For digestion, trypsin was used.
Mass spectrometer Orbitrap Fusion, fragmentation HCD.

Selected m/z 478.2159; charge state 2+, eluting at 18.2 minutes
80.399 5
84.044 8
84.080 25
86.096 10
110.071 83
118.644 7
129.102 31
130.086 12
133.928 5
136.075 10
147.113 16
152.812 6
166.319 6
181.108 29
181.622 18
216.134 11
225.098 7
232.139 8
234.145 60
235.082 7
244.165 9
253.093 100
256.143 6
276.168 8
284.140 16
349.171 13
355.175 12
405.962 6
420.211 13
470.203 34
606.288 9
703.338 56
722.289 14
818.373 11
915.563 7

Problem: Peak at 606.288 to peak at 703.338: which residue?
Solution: Difference 97.050, in line with proline (P) (residue mass 97.053).

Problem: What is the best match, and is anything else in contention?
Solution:
1) HDPWADSK, 99%

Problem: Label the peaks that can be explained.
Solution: y1 at 147.113, y2 at 234.145, y3 at 349.171, y4 at 420.211, y5 at 606.288, y6 at 703.338, y7 at 818.373, b2 at 253.093, b6 at 722.289, y1-H2O at 129.102, y1-NH3 at 130.086, y2-H2O at 216.134, b2-H2O at 235.082, a2 at 225.098, int. PW-CO at 256.143, int. PW at 284.140, int. PWA at 355.175, int. DPWA at 470.203, immonium K-NH3 at 84.080, immonium H at 110.071

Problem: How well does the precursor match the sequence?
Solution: The theoretical value, m/z 478.2170, yields a relative error of -2.4 ppm.

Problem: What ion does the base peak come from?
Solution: The peak at m/z 253.093 belongs to b2, i.e. the first 2 residues (HD), charge 1+.